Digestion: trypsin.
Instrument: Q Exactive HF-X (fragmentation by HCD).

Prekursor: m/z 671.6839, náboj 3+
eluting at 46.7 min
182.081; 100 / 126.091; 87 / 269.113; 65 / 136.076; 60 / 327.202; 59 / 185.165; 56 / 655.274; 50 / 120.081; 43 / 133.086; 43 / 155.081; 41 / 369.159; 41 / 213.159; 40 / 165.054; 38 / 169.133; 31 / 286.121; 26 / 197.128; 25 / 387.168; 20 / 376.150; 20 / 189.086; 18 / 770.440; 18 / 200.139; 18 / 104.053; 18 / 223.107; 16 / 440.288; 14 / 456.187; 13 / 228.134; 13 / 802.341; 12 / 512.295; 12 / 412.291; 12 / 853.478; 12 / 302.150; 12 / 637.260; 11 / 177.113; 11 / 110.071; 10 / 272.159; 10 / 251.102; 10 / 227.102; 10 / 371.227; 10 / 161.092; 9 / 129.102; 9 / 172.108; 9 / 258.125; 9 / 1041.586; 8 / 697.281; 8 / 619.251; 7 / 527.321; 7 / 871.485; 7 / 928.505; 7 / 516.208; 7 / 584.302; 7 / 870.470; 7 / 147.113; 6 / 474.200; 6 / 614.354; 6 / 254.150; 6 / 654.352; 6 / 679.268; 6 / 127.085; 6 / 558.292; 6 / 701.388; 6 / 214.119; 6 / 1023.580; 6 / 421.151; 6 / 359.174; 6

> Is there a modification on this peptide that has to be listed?
Yes, this peptide carries acetylation on K10.

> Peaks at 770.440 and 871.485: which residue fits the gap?
It works out to 101.045, which fits threonine (T) (residue mass 101.048).

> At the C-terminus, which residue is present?
That is tyrosine (Y).

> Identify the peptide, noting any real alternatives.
{"IVNISSGVTK[+42.0106]VAFPGMTSY": "almost certain, 99%"}

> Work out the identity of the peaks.
| m/z | ion |
|---|---|
| 104.053 | M immonium |
| 120.081 | F immonium |
| 126.091 | K(ac)-NH3 immonium |
| 127.085 | internal PG-CO |
| 136.076 | Y immonium |
| 155.081 | internal PG |
| 161.092 | internal TS-CO |
| 182.081 | y1 |
| 185.165 | a2 |
| 189.086 | internal TS |
| 200.139 | internal NI-CO |
| 213.159 | b2 |
| 214.119 | internal VN |
| 228.134 | internal NI |
| 251.102 | y2-H2O |
| 254.150 | internal TK[+42.0106]-H2O |
| 269.113 | y2 |
| 272.159 | internal TK[+42.0106] |
| 286.121 | internal PGM |
| 302.150 | internal FPG |
| 327.202 | b3 |
| 371.227 | internal VTK[+42.0106] |
| 387.168 | internal PGMT |
| 412.291 | a4 |
| 440.288 | b4 |
| 474.200 | internal PGMTS |
| 512.295 | b10-H2O++ |
| 527.321 | b5 |
| 614.354 | b6 |
| 637.260 | y6-H2O |
| 654.352 | b7-NH3 |
| 655.274 | y6 |
| 770.440 | b8 |
| 802.341 | y7 |
| 853.478 | b9-H2O |
| 871.485 | b9 |
| 1023.580 | b10-H2O |
| 1041.586 | b10 |

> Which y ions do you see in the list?
y1, y2, y6 and y7.

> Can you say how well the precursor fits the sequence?
That is an error of +0.5 ppm, since the calculated m/z is 671.6836.